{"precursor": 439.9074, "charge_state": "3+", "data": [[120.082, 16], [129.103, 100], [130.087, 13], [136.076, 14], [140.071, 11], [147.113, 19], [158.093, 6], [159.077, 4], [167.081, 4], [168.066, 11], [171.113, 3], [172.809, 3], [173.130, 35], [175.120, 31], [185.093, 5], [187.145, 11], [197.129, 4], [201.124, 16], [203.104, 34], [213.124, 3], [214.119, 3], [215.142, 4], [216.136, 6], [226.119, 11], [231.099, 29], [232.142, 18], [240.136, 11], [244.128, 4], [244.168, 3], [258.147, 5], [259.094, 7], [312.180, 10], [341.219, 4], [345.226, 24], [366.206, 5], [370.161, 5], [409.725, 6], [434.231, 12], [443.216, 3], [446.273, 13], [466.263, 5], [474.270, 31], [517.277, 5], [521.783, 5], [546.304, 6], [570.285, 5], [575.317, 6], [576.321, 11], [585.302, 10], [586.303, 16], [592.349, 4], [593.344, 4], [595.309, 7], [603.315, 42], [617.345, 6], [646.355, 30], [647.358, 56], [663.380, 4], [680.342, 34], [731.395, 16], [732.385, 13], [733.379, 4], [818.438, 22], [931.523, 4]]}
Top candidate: KEELSKEELGR - 99%
Modifications: none | Chemical formula: C55H96N16O21 | Theoretical neutral mass: 1316.6936 Da | Mass error: +5.1 ppm | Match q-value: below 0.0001 | Precursor neutral mass: 1316.700 Da | Residues the ladder does not order: none
Peak identities: y1 = 175.120, y2 = 232.142, y3 = 345.226, y4 = 474.270, y5 = 603.315, y6 = 731.395, y6++ = 366.206, y7 = 818.438, y7++ = 409.725, y8 = 931.523, y8++ = 466.263, y10++ = 595.309, b2 = 258.147, y1-NH3 = 158.093, y5-H2O = 585.302, y9-H2O++ = 521.783, y10-H2O++ = 586.303, b2-H2O = 240.136, b3-NH3 = 370.161, b3-H2O++ = 185.093, b5-NH3 = 570.285, precursor-NH3+++ = 434.231

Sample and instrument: Sample species: Arabidopsis thaliana. The protease here was trypsin. The instrument was Q Exactive.